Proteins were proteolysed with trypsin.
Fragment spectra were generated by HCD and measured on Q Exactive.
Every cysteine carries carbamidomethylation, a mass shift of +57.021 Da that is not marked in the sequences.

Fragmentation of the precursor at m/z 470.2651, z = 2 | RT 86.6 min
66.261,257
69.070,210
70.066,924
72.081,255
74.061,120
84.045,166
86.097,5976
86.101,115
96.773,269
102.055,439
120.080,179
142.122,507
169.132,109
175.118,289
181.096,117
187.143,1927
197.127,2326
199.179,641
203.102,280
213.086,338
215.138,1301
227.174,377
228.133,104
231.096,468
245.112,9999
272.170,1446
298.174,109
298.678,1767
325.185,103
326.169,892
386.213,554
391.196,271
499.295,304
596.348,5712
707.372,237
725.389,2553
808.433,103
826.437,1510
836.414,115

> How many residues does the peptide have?
8 residues long.

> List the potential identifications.
ITEPLNPR - 99%

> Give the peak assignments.
  175.118 y1
  272.170 y2
  386.213 y3
  499.295 y4
  596.348 y5
  298.678 y5++
  725.389 y6
  826.437 y7
  215.138 b2
  808.433 y7-H2O
  197.127 b2-H2O
  326.169 b3-H2O
  187.143 a2
  203.102 internal TE-CO
  213.086 internal TE-H2O
  228.133 internal LN
  231.096 internal TE
  325.185 internal PLN
  70.066 imm(P)
  74.061 imm(T)
  84.045 imm(E-H2O)
  86.097 imm(L/I)
  102.055 imm(E)

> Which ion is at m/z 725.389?
m/z 725.389 is assigned as y6, that is, the last 6 residues (EPLNPR), charge 1+.

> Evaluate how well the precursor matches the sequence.
Calculated m/z 470.2665 implies an error of -3.1 ppm.